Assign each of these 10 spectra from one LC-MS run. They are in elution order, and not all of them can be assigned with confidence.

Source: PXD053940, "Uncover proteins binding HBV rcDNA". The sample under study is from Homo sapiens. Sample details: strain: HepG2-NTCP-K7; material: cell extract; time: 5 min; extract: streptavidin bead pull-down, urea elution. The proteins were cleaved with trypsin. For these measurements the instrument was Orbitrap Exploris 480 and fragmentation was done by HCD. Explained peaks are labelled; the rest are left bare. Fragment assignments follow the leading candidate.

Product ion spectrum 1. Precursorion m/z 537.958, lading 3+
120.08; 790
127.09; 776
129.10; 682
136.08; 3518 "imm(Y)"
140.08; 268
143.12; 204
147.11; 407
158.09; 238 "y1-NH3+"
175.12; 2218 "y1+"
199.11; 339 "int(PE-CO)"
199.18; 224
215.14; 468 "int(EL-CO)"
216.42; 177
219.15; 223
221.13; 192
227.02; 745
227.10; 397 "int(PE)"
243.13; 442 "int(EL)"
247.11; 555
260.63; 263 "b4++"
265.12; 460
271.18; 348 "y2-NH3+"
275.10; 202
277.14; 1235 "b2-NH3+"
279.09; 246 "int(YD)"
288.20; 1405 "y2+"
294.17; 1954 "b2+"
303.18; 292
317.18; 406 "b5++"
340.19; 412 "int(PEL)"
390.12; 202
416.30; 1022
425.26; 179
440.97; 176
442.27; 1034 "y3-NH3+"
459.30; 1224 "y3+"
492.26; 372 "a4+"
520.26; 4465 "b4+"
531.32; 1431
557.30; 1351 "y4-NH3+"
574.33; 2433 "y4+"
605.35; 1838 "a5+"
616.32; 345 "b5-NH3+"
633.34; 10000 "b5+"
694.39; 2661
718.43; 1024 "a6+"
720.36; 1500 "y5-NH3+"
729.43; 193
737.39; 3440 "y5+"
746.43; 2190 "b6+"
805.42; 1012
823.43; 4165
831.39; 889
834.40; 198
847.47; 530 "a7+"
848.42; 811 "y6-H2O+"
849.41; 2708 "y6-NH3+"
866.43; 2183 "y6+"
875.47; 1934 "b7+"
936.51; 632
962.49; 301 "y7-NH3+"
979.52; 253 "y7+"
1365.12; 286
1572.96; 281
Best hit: HRPELIEYDK(+43.01)LR, strong, 90%
PTMs: carbamylation on K10 | Protein's organism: Homo sapiens

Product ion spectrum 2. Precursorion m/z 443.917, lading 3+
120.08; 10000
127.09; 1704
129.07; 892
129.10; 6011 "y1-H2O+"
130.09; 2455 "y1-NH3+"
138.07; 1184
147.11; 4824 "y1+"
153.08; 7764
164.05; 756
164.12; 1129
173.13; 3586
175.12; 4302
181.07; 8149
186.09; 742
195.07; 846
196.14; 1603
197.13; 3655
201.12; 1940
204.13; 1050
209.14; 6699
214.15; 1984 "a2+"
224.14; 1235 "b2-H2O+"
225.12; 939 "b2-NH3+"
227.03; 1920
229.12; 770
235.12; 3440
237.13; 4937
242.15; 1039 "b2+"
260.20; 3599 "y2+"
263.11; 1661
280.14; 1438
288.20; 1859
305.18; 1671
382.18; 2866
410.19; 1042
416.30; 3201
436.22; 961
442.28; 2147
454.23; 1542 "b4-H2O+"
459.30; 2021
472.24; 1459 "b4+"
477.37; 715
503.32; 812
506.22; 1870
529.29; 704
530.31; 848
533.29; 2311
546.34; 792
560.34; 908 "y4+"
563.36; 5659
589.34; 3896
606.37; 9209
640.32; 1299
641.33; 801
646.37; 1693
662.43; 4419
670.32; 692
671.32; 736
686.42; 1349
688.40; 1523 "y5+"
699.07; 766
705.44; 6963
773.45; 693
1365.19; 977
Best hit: QLETLGQEK(+43.01)LK, weak, 40%

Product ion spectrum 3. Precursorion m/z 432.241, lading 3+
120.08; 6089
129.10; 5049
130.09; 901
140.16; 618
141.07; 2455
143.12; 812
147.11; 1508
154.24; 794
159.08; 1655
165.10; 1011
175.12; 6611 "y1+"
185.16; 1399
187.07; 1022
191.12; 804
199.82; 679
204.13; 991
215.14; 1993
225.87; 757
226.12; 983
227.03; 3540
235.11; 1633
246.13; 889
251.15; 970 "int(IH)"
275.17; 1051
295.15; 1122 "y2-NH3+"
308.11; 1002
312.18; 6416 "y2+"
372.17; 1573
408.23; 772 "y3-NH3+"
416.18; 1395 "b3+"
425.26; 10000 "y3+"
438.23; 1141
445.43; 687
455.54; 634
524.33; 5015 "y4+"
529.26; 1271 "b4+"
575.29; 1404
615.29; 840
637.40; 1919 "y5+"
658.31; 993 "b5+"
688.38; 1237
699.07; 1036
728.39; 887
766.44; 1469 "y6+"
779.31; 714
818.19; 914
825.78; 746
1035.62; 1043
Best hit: (+43.01)-DKEIELVIHR, weak, 50%; or DK(+43.01)EIELVIHR, very weak, 35%
The peaks do not settle the modification site.
Protein's organism: Homo sapiens

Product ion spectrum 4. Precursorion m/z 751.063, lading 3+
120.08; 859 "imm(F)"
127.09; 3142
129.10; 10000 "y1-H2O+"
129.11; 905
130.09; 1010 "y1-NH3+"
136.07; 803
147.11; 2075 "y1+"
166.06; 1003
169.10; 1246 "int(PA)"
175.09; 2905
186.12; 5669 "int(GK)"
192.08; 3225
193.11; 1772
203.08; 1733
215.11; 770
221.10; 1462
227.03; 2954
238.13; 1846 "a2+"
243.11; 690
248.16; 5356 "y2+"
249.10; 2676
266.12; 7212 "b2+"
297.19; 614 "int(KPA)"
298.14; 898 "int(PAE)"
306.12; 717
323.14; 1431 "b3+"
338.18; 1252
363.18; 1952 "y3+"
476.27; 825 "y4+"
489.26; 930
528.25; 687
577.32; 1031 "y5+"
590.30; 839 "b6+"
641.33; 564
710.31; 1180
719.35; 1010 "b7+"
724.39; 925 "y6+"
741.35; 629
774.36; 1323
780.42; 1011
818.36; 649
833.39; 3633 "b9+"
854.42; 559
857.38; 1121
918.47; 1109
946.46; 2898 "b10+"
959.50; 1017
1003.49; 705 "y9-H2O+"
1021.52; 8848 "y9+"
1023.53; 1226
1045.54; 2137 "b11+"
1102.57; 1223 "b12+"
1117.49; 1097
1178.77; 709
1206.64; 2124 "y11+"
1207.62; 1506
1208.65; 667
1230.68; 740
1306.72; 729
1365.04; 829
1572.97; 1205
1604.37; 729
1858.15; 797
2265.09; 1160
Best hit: (+57.02)-AHGPGLEGGLVGKPAEFTIDTK, weak, 45%; or AH(+57.02)GPGLEGGLVGKPAEFTIDTK, very weak, 25%
The peaks do not settle the modification site.

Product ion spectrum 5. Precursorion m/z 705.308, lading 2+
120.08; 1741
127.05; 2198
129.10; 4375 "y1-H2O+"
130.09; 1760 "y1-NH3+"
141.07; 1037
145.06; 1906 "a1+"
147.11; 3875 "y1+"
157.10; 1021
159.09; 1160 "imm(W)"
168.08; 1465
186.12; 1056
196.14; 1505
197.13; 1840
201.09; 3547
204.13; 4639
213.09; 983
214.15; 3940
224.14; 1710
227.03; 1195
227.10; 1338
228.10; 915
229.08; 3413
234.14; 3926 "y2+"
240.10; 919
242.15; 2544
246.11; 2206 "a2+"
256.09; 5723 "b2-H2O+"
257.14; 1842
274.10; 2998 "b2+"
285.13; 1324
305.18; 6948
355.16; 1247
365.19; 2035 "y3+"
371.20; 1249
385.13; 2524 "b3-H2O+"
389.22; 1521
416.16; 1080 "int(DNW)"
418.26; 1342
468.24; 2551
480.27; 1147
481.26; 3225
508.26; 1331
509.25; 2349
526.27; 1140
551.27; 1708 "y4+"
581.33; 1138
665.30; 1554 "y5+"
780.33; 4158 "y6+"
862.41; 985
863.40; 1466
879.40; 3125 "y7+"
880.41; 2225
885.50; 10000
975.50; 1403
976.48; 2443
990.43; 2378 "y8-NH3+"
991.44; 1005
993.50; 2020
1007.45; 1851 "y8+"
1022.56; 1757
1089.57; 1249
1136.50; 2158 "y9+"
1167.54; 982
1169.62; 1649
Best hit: (+57.02)-DTEQVDNWMSK, very weak, 35%

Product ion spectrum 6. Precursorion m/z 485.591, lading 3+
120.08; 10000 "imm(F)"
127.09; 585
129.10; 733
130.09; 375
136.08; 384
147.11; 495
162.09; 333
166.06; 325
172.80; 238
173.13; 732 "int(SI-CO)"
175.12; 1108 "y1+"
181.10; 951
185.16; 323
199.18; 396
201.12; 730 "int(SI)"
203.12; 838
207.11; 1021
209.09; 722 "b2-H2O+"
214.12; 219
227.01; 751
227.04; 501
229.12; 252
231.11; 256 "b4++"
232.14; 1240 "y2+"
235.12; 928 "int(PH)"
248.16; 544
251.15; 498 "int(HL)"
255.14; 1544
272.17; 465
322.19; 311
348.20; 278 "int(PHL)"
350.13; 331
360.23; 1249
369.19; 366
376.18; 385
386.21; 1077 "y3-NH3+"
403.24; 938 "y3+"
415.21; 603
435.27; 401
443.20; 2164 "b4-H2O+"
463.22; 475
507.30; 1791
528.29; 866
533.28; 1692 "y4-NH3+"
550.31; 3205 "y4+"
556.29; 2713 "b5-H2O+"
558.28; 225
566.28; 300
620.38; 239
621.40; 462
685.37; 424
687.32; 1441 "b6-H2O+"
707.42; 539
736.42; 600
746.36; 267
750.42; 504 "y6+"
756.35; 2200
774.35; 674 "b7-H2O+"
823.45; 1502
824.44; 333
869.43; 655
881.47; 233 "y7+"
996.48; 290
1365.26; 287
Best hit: EPPHLMSIFK(+43.01)GR, strong, 90%
PTMs: carbamylation on K10 | Protein's organism: Homo sapiens

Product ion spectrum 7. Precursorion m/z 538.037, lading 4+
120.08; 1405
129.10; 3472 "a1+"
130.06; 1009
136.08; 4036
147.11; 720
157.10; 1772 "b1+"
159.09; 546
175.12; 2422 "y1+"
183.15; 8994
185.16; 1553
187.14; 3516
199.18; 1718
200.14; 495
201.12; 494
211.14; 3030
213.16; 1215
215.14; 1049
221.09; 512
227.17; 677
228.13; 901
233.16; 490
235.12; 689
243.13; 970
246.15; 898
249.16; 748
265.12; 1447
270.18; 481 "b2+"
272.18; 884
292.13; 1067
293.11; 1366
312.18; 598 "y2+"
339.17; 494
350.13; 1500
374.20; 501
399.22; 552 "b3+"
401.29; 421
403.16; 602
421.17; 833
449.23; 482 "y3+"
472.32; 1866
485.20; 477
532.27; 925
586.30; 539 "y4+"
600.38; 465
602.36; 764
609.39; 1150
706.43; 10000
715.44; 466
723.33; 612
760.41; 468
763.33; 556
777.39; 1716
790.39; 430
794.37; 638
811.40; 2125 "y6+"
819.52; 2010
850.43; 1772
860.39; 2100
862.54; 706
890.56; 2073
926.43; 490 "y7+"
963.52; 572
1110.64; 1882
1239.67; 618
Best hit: (+43.01)-LLEVQVATGGVIDPQHHHR, moderate, 75%

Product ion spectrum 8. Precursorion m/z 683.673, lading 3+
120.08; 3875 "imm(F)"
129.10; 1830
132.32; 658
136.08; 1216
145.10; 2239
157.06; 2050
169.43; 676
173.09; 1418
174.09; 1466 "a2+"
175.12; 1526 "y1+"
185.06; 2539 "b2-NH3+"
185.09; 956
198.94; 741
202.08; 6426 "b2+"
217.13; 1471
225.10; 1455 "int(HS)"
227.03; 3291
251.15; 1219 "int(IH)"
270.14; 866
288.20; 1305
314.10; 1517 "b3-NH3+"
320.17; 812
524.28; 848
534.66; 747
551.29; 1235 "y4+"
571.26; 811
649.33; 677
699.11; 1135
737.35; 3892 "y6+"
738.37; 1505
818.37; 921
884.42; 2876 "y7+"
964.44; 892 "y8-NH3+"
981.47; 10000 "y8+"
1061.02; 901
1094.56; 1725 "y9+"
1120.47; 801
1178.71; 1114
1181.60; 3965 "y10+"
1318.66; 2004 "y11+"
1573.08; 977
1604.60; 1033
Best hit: SNETSVIHSLPFGEQTFR, very strong, 99%
PTMs: none | Protein's organism: Homo sapiens

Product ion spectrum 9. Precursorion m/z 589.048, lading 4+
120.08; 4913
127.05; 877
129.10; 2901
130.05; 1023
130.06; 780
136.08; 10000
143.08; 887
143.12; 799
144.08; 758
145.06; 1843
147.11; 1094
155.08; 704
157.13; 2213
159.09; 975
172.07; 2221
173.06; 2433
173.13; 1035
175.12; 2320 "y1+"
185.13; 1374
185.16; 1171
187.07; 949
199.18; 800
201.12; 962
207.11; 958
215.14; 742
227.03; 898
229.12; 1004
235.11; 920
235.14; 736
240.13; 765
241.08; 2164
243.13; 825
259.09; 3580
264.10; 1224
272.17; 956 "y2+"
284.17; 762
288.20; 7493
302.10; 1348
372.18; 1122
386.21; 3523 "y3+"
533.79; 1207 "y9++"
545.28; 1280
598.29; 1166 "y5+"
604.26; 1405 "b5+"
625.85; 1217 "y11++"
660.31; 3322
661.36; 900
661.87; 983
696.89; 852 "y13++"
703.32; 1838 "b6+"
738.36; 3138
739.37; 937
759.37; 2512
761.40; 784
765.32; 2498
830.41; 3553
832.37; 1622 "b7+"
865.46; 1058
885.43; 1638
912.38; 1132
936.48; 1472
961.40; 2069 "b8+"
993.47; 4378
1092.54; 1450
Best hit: (+43.01)-KSESEVEEAAAIIAQRPDNPR, very weak, 25%; or K(+43.01)SESEVEEAAAIIAQRPDNPR, very weak, 5%
The peaks do not settle the modification site.

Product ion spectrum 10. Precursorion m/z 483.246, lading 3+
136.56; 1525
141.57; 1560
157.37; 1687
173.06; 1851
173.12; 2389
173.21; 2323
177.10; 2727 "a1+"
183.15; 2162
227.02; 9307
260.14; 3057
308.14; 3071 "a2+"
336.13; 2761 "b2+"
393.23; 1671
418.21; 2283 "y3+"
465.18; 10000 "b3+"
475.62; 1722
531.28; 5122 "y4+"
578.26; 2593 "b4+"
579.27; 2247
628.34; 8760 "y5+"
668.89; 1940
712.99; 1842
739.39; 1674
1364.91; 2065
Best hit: (+57.02)-FMELLEPLNER, moderate, 75%